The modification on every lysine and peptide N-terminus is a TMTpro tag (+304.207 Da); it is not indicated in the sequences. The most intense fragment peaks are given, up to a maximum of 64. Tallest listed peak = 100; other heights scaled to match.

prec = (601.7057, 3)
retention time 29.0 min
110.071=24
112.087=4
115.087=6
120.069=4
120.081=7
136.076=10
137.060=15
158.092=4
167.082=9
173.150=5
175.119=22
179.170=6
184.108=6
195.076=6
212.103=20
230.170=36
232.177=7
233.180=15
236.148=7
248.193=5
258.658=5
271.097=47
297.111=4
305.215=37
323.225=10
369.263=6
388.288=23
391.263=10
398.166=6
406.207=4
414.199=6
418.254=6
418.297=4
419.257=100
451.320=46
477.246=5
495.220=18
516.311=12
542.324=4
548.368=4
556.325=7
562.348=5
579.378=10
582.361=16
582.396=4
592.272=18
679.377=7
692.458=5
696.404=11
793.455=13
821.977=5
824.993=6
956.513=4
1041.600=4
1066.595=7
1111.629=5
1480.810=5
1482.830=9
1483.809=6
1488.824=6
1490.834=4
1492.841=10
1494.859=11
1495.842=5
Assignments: {"y1+ +K": 451.320, "y2+ +Q": 579.378, "y3+ +I": 692.458, "y6+ +MEN": 1066.595, "b1++ +K": 369.263, "b4+ +MEN": 1111.629, "b4++": 556.325, "y2-NH3+": 562.348, "whole tag": 305.215}
Top candidate: KMENIQK
Confidence in the match: 90%
Elemental formula: C61[13C]21H142N14[15N]6O21S
Share of listed intensity explained: 17%
Backbone bonds with an ion: 4 of 6
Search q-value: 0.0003
Species: Homo sapiens
Measured neutral mass: 1802.095 Da
Order not fixed by the main ion series: M2-N4

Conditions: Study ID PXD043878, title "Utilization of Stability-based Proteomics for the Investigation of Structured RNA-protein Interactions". Sample organism: Homo sapiens. Sample details: strain: LNCaP; material: nuclear lysate. The digest was prepared with trypsin. Setup: Orbitrap Exploris 480, HCD.